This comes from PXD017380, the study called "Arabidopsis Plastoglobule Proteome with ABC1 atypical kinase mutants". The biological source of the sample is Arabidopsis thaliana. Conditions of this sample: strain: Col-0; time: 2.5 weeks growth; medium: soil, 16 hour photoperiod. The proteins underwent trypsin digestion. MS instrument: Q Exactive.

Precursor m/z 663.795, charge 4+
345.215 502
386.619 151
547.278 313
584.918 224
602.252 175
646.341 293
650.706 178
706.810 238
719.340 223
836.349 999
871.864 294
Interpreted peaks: 345.22 (y3), 547.28 (y5), 646.34 (y6), 706.81 (b13^2), 836.35 (b16^2), 871.86 (b17^2)
Candidate: SFNTEGHNHSTAESGDAYTVSDPTK
Match confidence: 60%
Precursor neutral mass: 2651.151 Da